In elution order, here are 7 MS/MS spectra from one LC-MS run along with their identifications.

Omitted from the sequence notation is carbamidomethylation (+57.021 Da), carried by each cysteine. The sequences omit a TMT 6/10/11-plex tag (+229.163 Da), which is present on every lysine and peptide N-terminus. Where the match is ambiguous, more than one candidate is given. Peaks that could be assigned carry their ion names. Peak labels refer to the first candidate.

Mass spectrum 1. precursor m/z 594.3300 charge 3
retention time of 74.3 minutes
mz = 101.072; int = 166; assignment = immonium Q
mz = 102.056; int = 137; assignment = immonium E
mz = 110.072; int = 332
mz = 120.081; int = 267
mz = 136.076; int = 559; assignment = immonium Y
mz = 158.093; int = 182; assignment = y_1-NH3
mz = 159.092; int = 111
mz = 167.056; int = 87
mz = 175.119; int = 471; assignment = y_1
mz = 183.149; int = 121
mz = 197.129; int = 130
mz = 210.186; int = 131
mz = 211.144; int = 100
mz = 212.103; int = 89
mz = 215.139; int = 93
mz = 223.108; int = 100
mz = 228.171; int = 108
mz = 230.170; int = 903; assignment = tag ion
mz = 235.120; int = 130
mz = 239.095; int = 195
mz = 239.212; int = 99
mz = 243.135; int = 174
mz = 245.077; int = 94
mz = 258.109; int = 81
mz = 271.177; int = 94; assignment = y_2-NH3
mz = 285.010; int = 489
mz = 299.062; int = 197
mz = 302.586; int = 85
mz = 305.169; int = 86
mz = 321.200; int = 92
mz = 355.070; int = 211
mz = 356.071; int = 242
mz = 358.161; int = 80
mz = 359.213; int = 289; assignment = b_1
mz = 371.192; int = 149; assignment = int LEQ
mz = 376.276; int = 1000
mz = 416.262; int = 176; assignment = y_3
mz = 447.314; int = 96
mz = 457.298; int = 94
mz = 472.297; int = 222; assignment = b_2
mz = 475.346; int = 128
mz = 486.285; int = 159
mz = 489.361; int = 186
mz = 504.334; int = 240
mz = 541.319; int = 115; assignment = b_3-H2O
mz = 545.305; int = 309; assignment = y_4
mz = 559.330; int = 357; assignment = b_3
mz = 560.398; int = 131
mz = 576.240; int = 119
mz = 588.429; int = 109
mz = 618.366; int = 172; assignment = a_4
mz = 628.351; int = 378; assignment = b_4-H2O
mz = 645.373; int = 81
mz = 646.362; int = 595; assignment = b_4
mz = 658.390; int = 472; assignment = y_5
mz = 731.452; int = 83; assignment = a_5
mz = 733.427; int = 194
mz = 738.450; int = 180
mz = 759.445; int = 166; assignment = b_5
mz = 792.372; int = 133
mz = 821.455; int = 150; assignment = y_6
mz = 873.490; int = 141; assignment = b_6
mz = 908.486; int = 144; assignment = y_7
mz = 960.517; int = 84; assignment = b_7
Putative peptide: ELSSLNSYLEQLR (high, 99%)
Modified residues: only the fixed ones | Cleavages seen: 11 of 12 | Order not fixed by the main ion series: Q11-L12

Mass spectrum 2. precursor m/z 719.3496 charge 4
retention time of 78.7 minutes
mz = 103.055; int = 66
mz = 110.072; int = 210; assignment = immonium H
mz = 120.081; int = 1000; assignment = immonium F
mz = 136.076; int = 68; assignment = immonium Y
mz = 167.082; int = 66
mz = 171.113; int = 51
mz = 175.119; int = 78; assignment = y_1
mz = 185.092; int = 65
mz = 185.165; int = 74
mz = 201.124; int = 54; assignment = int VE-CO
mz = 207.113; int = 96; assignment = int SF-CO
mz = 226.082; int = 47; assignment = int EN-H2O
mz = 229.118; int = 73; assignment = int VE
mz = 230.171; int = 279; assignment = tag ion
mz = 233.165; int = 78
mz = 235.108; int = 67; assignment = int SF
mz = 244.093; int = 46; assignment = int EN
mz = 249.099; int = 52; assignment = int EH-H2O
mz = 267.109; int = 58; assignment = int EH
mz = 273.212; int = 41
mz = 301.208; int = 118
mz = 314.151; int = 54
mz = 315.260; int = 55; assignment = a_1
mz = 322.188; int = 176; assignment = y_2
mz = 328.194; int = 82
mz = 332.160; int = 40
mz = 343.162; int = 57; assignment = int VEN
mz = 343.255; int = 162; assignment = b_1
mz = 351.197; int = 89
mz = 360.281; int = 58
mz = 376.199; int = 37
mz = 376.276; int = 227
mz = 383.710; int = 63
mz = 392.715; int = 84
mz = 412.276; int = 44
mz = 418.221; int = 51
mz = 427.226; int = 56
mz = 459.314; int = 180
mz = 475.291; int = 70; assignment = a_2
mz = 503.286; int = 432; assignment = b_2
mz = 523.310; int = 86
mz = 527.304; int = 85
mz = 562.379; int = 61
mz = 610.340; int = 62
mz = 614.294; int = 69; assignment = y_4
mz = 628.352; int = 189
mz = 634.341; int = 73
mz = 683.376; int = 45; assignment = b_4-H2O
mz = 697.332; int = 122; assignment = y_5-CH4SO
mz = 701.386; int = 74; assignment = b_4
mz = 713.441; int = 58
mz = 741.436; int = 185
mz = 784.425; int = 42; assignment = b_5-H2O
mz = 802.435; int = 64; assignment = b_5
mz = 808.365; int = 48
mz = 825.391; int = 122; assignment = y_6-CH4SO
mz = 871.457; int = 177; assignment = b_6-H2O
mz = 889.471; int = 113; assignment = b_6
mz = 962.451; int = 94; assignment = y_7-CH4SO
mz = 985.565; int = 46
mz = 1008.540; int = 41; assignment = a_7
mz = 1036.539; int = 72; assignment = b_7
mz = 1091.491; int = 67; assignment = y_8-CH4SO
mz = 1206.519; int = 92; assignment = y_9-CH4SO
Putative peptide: LCPTTSFLVENLDEHQM[Oxidation]YEFR (fairly high, 90%)
Modified residues: oxidation on M17 | Cleavages seen: 9 of 20 | Order not fixed by the main ion series: P3-T4, L8-M17, Y18-E19

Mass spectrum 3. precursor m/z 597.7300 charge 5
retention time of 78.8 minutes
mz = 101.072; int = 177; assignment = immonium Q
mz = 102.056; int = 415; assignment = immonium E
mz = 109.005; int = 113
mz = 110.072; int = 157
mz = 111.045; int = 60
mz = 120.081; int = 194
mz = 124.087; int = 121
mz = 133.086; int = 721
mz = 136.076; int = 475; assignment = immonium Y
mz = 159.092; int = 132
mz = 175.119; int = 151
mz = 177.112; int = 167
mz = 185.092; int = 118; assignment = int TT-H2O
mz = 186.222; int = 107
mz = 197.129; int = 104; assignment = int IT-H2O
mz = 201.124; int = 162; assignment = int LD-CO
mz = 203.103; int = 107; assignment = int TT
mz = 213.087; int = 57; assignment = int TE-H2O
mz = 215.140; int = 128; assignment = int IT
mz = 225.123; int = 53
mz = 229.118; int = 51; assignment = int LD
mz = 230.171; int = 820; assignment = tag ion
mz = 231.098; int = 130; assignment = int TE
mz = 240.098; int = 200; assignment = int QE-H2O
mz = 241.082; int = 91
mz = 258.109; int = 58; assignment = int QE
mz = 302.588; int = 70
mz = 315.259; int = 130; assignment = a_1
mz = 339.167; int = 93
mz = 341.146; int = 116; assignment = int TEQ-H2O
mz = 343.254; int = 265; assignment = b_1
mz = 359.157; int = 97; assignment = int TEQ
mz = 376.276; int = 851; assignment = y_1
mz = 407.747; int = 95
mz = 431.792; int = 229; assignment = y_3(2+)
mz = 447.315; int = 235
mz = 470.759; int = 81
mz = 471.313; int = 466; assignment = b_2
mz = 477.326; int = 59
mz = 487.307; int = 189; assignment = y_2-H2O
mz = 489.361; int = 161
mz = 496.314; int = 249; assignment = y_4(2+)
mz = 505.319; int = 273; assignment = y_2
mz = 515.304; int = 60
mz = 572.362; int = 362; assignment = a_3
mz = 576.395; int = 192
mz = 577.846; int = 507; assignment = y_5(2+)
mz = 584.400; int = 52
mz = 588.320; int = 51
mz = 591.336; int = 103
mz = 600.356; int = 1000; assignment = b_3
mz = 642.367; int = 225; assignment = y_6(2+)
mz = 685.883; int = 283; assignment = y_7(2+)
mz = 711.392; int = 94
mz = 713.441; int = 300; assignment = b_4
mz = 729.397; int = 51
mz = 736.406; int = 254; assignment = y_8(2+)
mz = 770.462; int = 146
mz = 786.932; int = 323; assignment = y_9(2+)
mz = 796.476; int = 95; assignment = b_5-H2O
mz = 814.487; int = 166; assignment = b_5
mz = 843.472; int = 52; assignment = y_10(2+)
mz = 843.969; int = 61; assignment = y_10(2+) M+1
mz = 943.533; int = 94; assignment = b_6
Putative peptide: IQEITEQLDITTSEYEKEK (fairly high, 90%)
Modified residues: only the fixed ones | Cleavages seen: 16 of 18 | Order not fixed by the main ion series: Q7-D9

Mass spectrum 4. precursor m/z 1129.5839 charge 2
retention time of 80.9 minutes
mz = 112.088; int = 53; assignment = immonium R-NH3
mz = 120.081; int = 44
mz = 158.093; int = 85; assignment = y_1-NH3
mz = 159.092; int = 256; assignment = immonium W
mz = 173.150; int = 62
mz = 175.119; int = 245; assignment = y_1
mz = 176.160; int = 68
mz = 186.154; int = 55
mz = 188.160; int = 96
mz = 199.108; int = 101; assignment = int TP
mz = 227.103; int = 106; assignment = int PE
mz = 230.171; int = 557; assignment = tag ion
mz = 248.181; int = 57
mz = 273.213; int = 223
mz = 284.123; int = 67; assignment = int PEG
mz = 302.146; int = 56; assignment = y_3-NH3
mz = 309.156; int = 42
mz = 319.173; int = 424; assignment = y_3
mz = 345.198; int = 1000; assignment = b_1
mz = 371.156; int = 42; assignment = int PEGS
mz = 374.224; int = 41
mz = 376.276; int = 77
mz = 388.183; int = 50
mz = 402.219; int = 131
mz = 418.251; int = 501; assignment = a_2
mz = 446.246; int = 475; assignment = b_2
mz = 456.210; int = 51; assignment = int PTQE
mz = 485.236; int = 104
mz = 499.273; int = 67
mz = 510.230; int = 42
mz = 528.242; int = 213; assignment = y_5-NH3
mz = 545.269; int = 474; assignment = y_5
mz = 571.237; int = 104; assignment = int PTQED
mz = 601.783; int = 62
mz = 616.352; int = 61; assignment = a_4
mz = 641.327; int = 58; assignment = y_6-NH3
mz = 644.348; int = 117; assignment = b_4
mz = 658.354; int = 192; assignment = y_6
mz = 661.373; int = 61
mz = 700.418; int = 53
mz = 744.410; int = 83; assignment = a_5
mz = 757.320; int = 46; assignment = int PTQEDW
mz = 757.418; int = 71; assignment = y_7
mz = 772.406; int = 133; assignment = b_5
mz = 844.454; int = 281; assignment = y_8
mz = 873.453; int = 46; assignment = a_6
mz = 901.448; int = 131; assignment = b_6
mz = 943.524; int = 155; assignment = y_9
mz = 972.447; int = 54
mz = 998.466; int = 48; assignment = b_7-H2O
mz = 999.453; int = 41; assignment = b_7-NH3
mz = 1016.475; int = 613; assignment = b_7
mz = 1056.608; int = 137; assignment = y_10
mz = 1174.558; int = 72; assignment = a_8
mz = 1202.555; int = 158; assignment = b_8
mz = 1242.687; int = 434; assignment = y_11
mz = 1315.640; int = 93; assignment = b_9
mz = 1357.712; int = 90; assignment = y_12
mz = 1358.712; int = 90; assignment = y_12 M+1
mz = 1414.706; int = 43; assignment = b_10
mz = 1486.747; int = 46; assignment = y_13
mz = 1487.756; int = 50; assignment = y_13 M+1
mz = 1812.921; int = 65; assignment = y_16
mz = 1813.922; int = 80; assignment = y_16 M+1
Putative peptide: DTPTQEDWLVSVLPEGSR (high, 99%)
Modified residues: only the fixed ones | Cleavages seen: 14 of 17 | Order not fixed by the main ion series: P3-T4, P14-E15, G16-S17

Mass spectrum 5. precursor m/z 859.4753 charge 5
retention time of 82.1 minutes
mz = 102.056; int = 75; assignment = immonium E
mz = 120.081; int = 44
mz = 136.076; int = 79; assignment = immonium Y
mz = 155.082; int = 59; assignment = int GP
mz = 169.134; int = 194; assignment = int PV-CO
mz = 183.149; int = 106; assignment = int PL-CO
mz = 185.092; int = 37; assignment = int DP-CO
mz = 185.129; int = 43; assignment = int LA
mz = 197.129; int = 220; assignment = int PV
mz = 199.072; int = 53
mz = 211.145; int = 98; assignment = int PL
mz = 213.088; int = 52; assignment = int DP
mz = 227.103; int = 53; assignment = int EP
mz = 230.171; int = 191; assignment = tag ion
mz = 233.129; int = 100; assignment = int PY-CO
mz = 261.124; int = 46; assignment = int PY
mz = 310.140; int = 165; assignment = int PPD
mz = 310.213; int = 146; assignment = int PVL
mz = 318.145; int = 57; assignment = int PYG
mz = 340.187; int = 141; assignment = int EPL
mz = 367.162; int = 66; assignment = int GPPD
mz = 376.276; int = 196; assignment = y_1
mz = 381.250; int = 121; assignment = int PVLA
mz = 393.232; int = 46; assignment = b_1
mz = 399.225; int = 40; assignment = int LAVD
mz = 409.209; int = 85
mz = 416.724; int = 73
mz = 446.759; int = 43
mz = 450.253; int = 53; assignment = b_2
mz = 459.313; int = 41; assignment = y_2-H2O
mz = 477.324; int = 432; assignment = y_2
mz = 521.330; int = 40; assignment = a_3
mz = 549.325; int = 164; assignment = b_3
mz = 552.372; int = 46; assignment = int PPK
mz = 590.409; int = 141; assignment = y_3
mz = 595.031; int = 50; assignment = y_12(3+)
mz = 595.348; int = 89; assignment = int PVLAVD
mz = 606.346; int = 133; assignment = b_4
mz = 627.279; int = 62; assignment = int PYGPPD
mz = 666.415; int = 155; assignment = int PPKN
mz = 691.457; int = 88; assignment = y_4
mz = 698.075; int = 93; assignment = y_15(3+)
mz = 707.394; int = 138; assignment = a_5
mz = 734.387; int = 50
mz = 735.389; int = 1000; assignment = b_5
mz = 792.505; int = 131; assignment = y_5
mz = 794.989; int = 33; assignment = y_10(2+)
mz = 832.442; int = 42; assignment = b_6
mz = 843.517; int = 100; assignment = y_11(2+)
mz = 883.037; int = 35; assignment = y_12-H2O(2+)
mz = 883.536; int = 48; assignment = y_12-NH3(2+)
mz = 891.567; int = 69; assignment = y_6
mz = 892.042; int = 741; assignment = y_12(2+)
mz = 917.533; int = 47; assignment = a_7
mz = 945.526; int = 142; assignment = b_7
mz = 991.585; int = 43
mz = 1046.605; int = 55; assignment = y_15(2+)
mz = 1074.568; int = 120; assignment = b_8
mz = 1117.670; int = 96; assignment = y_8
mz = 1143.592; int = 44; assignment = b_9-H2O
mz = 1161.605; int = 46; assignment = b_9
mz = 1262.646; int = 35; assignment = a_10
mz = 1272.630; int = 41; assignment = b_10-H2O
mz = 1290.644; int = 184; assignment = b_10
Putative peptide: YGVGEPLESEPVLAVDPYGPPDPPKNPEVTTITK (high, 99%)
Modified residues: only the fixed ones | Cleavages seen: 21 of 33 | Order not fixed by the main ion series: P11-G19, P20-D22, K25-N26, P27-E28

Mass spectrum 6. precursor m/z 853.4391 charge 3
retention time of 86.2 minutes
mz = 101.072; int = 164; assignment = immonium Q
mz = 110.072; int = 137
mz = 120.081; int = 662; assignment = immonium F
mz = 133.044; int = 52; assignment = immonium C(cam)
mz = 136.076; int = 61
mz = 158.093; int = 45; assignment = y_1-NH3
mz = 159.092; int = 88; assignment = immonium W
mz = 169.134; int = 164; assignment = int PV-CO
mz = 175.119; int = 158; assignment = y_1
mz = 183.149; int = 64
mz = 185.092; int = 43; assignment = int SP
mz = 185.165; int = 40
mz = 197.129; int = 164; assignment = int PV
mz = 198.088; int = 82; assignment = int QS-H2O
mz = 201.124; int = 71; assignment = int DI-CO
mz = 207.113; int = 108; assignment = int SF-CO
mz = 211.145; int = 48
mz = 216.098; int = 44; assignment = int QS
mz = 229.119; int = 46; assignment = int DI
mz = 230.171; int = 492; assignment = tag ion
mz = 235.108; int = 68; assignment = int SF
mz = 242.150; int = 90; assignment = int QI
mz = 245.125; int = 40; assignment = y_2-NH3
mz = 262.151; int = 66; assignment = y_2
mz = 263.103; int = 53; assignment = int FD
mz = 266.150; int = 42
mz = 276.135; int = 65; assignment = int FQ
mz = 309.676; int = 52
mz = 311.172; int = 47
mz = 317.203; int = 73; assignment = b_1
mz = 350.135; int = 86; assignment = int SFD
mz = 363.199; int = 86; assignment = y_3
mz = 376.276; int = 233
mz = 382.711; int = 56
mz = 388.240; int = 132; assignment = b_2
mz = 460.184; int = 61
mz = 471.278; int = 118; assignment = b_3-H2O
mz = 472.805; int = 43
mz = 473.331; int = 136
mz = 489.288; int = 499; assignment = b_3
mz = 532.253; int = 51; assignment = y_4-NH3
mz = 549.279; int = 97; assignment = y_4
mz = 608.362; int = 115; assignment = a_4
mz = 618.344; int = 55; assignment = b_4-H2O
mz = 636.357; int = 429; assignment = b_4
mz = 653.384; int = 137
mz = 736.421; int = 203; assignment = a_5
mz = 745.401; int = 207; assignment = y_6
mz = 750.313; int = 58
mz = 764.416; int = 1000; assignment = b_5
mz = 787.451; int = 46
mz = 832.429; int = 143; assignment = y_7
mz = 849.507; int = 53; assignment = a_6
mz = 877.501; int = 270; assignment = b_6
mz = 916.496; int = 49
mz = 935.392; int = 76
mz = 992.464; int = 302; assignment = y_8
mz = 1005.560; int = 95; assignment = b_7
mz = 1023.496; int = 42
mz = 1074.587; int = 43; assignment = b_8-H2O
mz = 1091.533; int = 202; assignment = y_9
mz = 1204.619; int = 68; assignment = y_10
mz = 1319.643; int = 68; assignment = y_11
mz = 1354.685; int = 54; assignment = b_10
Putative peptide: SATFQIQSFDIVCSPVWTSR (high, 99%)
Modified residues: only the fixed ones | Cleavages seen: 17 of 19 | Order not fixed by the main ion series: S8-F9, P15-V16

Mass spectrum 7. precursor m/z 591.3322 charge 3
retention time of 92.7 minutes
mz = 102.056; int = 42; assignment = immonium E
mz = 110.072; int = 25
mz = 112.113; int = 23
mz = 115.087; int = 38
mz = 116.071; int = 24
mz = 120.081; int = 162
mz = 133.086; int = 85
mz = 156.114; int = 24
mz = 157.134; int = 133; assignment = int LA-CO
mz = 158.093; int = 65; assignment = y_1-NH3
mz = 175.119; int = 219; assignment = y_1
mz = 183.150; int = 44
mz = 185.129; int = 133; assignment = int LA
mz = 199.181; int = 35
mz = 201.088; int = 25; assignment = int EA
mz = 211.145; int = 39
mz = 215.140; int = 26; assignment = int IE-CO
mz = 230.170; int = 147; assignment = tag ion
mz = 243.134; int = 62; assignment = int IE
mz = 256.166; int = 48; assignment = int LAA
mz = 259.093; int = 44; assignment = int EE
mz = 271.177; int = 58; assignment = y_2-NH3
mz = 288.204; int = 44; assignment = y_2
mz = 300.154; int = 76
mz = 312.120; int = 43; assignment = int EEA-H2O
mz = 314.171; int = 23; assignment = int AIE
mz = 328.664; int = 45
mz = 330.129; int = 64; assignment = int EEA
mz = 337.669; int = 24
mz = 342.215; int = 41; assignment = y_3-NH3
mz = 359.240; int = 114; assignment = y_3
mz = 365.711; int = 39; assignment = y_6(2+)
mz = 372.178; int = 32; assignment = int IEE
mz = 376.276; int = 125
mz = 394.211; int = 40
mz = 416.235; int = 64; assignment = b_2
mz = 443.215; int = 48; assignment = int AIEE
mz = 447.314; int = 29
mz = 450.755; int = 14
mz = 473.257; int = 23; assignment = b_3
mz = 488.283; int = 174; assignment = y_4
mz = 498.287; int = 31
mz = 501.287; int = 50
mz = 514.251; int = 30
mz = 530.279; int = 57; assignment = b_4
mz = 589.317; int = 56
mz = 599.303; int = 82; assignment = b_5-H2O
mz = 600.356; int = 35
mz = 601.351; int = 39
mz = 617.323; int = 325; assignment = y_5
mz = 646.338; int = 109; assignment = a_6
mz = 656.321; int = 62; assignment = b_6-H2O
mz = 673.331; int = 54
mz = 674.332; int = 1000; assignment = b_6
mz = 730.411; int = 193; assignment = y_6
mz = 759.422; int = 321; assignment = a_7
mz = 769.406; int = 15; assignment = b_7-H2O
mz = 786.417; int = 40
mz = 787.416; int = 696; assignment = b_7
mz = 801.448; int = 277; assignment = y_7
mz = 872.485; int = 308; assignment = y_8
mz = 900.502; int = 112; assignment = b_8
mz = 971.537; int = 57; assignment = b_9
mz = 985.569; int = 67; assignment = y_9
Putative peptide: GEGGSGLLAAIEEAIR (high, 99%)
Modified residues: only the fixed ones | Cleavages seen: 13 of 15 | Order not fixed by the main ion series: G1-E2, S5-G6

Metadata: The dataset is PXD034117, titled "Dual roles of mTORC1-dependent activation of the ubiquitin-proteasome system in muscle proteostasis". The biological source of the sample is Mus musculus. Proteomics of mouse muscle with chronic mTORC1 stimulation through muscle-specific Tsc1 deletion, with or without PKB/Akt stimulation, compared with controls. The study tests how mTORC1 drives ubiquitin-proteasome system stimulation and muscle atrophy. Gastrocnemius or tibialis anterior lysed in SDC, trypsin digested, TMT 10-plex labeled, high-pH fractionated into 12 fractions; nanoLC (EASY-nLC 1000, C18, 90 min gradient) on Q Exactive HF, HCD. Sample conditions: material: skeletal muscle. Proteins were cut into peptides with trypsin. Spectrometer: Q Exactive HF.